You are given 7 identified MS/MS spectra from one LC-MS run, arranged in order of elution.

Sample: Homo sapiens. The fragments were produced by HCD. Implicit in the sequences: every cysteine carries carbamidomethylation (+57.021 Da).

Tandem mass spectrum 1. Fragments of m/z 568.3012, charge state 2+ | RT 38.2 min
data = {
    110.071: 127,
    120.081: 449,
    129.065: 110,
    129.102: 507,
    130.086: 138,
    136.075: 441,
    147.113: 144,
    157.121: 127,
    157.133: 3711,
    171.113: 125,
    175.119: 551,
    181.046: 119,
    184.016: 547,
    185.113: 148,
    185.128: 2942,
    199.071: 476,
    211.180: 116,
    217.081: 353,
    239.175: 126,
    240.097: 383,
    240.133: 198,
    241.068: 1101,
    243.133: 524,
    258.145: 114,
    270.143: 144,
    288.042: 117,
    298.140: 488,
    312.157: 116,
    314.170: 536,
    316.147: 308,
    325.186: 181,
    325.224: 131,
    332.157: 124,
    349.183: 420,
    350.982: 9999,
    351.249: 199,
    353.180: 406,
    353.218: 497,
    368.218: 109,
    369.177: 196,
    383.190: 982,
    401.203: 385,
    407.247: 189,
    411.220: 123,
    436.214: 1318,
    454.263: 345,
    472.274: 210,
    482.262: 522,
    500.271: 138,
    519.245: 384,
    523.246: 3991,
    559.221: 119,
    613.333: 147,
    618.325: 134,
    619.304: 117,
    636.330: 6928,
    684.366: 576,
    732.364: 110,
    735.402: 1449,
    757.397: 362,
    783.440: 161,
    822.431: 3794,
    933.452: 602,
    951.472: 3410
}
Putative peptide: ALESVLSSSSR (confidence 0.99)
Fragment ions: 175.12 y1+, 349.18 y3+, 436.21 y4+, 523.25 y5+, 636.33 y6+, 735.40 y7+, 822.43 y8+, 951.47 y9+, 185.13 b2+, 314.17 b3+, 401.20 b4+, 500.27 b5+, 332.16 y3-NH3+, 618.33 y6-H2O+, 619.30 y6-NH3+, 383.19 b4-H2O+, 482.26 b5-H2O+, 157.13 a2+, 472.27 a5+, 199.07 int. ES-H2O, 217.08 int. ES, 243.13 int. LE, 298.14 int. ESV-H2O, 316.15 int. ESV

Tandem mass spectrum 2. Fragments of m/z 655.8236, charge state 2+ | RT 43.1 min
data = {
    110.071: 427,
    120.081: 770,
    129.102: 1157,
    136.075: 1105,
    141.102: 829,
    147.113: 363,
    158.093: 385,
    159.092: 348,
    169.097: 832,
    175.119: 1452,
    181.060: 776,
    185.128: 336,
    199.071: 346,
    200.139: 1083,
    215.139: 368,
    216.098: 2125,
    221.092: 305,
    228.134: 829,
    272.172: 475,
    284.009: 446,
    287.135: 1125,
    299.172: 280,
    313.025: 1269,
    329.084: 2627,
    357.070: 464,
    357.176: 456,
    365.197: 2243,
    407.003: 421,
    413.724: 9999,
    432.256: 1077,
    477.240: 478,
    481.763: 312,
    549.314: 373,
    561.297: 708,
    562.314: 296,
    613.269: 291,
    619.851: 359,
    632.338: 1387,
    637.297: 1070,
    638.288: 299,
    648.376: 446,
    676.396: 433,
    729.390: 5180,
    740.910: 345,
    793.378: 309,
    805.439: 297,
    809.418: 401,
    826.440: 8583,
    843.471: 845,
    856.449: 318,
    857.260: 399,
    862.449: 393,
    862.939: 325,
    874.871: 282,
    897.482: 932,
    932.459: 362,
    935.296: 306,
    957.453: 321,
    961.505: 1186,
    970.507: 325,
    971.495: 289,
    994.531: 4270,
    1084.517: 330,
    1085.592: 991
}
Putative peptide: (+43.01)-CLPAPPAESVAR (confidence 0.90)
Fragment ions: 175.12 y1+, 432.26 y4+, 561.30 y5+, 632.34 y6+, 729.39 y7+, 365.20 y7++, 826.44 y8+, 413.72 y8++, 897.48 y9+, 994.53 y10+, 158.09 y1-NH3+, 809.42 y8-NH3+, 141.10 int. PA-CO, 169.10 int. PA

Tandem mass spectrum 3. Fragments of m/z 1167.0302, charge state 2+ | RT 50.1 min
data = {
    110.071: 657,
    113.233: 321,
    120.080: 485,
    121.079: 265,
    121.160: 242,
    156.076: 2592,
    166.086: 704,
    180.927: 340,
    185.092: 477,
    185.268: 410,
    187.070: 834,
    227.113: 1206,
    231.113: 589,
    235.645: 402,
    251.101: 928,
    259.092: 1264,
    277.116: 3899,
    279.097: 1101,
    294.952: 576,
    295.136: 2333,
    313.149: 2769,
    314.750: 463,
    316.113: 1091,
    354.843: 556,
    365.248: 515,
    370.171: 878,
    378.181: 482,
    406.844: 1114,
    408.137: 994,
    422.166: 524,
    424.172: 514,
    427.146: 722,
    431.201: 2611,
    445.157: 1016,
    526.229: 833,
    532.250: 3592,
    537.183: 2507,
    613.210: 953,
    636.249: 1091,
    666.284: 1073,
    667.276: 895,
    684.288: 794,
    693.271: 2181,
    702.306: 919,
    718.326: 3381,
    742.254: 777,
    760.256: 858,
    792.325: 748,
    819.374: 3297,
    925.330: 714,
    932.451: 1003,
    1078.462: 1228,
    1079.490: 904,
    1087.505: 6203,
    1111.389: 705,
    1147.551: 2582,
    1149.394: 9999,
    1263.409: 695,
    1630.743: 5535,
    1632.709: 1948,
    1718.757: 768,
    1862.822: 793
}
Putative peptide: ASPSQGSSPQEESQLTWTGFAH via the M+1 peak (confidence 0.90)
Fragment ions: 156.08 y1+, 227.11 y2+, 431.20 y4+, 532.25 y5+, 718.33 y6+, 819.37 y7+, 932.45 y8+, 1147.55 y10+, 1630.74 y14+, 702.31 b8+, 684.29 b8-H2O+, 295.14 int. PSQ-H2O, 313.15 int. PSQ, 370.17 int. PSQG, 110.07 H immonium, 120.08 F immonium

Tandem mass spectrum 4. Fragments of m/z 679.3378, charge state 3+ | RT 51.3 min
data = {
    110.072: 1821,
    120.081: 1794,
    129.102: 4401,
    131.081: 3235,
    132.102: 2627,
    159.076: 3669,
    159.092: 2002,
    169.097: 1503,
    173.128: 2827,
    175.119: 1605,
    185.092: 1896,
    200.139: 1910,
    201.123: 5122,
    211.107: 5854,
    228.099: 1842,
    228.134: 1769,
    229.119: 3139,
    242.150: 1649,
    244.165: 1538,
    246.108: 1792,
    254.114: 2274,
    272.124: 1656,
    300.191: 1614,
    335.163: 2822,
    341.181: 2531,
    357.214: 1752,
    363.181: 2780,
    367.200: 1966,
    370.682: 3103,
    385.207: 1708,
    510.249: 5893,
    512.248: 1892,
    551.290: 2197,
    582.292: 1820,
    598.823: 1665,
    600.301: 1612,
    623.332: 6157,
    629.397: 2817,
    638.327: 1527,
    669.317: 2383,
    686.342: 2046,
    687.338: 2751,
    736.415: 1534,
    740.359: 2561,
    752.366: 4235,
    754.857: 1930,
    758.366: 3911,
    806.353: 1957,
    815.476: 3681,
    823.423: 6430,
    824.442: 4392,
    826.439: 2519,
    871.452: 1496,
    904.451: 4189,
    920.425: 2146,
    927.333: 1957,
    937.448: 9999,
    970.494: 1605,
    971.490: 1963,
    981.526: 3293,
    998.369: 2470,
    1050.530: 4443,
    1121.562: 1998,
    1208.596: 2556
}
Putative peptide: (+42.01)-SVPSSLSQSAINANSHGGPAL (confidence 0.99)
Fragment ions: 132.10 y1+, 300.19 y3+, 357.21 y4+, 551.29 y6+, 638.33 y7+, 752.37 y8+, 937.45 y10+, 1050.53 y11+, 1121.56 y12+, 1208.60 y13+, 904.45 y19++, 229.12 b2+, 920.43 y10-NH3+, 211.11 b2-H2O+, 201.12 a2+, 254.11 int. PSS-H2O, 272.12 int. PSS, 385.21 int. PSSL, 600.30 int. PSSLSQ, 110.07 H immonium

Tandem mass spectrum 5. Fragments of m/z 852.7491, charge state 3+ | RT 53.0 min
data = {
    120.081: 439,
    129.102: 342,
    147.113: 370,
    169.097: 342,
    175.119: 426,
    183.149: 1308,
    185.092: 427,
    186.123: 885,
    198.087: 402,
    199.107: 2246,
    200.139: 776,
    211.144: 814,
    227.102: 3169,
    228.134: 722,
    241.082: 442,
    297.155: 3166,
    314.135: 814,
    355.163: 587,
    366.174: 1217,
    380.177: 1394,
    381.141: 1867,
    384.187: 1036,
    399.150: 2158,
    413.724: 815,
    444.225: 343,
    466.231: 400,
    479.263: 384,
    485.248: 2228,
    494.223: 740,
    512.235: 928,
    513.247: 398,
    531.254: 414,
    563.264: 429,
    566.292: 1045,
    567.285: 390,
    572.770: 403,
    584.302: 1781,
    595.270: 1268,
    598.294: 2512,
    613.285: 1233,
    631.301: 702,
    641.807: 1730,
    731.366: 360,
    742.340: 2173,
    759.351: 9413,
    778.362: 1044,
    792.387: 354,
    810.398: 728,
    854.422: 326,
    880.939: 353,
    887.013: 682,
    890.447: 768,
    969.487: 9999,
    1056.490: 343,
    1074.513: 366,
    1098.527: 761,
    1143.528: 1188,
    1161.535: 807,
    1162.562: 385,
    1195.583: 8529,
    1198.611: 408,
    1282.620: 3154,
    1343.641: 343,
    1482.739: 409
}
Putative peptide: EEGTLTFPAQSLSPEPLPQEEEK (confidence 0.90)
Fragment ions: 147.11 y1+, 759.35 y6+, 380.18 y6++, 969.49 y8+, 485.25 y8++, 1098.53 y9+, 1195.58 y10+, 598.29 y10++, 1282.62 y11+, 641.81 y11++, 1482.74 y13+, 631.30 b6+, 778.36 b7+, 1074.51 b10+, 1161.54 b11+, 129.10 y1-H2O+, 742.34 y6-NH3+, 854.42 y7-H2O+, 880.94 y16-H2O++, 241.08 b2-H2O+, 399.15 b4-H2O+, 512.24 b5-H2O+, 613.29 b6-H2O+, 1056.49 b10-H2O+, 1143.53 b11-H2O+, 1343.64 b13-H2O+, 169.10 int. PA, 183.15 int. PL-CO, 185.09 int. SP, 199.11 int. PE-CO, 211.14 int. PL, 227.10 int. PE, 297.16 int. PAQ, 314.14 int. SPE, 355.16 int. PQE, 384.19 int. PAQS, 444.23 int. FPAQ, 584.30 int. PAQSLS, 120.08 F immonium

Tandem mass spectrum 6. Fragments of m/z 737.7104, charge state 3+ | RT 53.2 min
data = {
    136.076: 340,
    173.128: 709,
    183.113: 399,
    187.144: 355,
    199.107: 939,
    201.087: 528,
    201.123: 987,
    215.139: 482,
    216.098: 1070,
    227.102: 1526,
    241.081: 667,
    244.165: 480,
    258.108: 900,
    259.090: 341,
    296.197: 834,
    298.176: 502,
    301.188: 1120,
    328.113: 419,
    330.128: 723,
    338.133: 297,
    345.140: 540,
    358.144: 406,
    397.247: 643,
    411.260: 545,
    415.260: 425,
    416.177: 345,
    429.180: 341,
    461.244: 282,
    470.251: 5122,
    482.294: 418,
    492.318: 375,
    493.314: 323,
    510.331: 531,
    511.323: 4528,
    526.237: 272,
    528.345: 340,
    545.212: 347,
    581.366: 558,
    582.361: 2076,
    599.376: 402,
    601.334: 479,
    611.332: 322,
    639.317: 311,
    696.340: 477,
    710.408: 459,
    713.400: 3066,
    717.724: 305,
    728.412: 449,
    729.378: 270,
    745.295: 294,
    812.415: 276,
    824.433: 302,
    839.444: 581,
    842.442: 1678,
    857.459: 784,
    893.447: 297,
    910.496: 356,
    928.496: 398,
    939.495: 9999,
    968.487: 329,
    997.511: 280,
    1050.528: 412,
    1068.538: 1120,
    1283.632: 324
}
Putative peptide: VTLTLAEEASQEPEMAPLGPK (confidence 0.99)
Fragment ions: 244.17 y2+, 301.19 y3+, 511.32 y5+, 582.36 y6+, 713.40 y7+, 842.44 y8+, 939.50 y9+, 470.25 y9++, 1068.54 y10+, 1283.63 y12+, 201.12 b2+, 599.38 b6+, 728.41 b7+, 857.46 b8+, 928.50 b9+, 824.43 y8-H2O+, 461.24 y9-H2O++, 1050.53 y10-H2O+, 183.11 b2-H2O+, 296.20 b3-H2O+, 397.25 b4-H2O+, 510.33 b5-H2O+, 581.37 b6-H2O+, 710.41 b7-H2O+, 839.44 b8-H2O+, 997.51 b10-H2O+, 173.13 a2+, 187.14 int. TL-CO, 199.11 int. EP-CO, 201.09 int. AE, 215.14 int. TL, 216.10 int. SQ, 227.10 int. EP, 241.08 int. EE-H2O, 258.11 int. QE, 259.09 int. EE, 330.13 int. AEE, 345.14 int. SQE, 358.14 int. PEM, 416.18 int. EASQ, 429.18 int. PEMA, 639.32 int. PEMAPL

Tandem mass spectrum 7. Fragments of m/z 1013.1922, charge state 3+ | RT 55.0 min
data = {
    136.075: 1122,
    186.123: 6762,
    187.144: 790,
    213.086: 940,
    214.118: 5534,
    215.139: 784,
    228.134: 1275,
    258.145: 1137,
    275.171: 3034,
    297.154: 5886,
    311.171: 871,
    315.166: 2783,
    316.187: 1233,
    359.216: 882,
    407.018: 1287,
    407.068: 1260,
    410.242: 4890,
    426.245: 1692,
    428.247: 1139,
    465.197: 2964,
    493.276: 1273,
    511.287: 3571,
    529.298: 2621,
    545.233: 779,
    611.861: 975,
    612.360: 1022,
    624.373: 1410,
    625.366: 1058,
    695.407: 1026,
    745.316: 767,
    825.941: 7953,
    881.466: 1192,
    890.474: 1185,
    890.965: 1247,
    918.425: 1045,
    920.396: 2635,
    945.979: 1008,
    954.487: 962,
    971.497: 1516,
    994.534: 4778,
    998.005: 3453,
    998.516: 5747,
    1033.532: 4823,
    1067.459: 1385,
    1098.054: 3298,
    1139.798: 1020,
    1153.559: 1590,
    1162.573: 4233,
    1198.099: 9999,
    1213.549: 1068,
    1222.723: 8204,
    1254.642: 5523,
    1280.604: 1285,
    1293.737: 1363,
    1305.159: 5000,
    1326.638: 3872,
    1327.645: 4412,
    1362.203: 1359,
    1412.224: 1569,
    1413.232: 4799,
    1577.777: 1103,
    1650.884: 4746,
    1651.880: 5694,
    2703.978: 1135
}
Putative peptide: NVTLTLAEEASQEPEM(+15.99)APLGPKGLIHLY (confidence 0.90)
Fragment ions: 1651.88 y15+, 890.97 y16++, 998.52 y18++, 1362.20 y25++, 214.12 b2+, 315.17 b3+, 428.25 b4+, 529.30 b5+, 971.50 b9+, 945.98 y17-H2O++, 297.15 b3-H2O+, 410.24 b4-H2O+, 511.29 b5-H2O+, 624.37 b6-H2O+, 625.37 b6-NH3+, 695.41 b7-H2O+, 954.49 b9-NH3+, 1153.56 b22-NH3++, 186.12 a2+, 316.19 int. TLT, 136.08 Y immonium